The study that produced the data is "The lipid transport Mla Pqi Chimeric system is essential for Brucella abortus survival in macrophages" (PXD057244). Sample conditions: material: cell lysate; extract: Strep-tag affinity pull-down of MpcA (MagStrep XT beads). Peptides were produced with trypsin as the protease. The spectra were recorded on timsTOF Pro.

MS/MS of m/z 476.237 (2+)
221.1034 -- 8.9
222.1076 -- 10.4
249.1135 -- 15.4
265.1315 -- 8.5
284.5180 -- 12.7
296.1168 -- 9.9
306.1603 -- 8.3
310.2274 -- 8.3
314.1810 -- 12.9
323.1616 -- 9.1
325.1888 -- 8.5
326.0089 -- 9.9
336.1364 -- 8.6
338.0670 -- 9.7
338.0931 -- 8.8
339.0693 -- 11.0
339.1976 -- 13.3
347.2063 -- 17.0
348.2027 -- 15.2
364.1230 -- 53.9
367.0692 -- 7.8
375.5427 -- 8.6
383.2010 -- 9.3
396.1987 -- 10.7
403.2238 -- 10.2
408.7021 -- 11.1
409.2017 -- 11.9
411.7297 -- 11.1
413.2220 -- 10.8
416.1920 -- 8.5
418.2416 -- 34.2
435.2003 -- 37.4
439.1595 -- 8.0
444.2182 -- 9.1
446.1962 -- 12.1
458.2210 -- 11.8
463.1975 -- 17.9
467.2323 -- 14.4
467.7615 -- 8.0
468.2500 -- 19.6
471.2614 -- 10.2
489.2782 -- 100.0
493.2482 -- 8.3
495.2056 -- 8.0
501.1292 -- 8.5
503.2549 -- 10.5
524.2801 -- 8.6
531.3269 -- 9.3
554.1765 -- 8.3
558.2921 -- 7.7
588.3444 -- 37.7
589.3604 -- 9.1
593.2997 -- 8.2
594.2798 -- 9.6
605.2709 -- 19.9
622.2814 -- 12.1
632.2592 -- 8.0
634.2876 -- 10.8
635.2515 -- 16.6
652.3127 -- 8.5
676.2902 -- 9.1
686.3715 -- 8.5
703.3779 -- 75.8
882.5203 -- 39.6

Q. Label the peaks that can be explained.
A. 221.1034 a2, 336.1364 a3, 347.2063 y3, 364.1230 b3, 418.2416 y4, 435.2003 a4, 463.1975 b4, 467.2323 precursor-H2O++, 471.2614 y5-H2O, 489.2782 y5, 588.3444 y6, 605.2709 b6, 703.3779 y7

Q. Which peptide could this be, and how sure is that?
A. [Gln->pyro-Glu]-QHDVAAATR (near certain)

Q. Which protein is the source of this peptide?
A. Indole-3-glycerol phosphate synthase (trpC, Q57CZ8), residues 251 to 259.

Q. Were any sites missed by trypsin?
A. Count: 0.

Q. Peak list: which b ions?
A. b3, b4 and b6.

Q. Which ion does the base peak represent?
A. The peak at m/z 489.2782 is y5: the last 5 residues (AAATR), charge 1+.